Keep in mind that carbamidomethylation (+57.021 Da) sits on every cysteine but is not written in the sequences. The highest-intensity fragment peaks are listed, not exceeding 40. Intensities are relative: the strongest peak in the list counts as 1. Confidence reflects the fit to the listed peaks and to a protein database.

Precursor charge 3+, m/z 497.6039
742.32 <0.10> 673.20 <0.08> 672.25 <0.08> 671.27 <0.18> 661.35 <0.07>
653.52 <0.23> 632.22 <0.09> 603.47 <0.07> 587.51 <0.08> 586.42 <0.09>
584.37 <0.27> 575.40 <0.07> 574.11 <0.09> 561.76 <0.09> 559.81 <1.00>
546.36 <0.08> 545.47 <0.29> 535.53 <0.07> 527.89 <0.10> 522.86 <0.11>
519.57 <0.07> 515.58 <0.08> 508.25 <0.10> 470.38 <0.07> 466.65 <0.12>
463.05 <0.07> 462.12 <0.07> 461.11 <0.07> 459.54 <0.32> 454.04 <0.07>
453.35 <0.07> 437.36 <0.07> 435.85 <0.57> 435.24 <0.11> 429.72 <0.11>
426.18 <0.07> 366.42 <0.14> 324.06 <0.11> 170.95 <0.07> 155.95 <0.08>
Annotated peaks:
155.95,y(1)
671.27,y(6)
742.32,y(7)
527.89,y(10) 2+
435.85,y(12) 3+
459.54,y(13) 3+
324.06,b(3)
508.25,b(5)
575.40,y(11)-H2O 2+
584.37,y(11) 2+ or y(5)
672.25,y(6) isotope
Sequence: DAHLAKLASDSLLH 99%
Elemental formula: C65H107N19O21
Calculated mass: 1489.7889 Da
Error: +0.7 ppm
Matched intensity: 35%
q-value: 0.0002
Taxon: Schizosaccharomyces pombe
Precursor neutral mass: 1489.790 Da

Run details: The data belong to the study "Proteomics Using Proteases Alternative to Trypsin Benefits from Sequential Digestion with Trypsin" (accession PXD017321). Sample source (organism): Schizosaccharomyces pombe OY26. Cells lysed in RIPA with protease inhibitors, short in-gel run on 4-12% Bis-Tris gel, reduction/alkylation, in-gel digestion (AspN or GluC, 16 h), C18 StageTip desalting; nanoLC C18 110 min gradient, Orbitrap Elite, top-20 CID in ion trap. Conditions of this sample: strain: oy26; material: whole cell lysate; extract: in-gel digest with AspN. The digest was prepared with Asp-N. Instrument: LTQ Orbitrap Elite, CID. The fragment scans are low resolution (about ±0.5 m/z).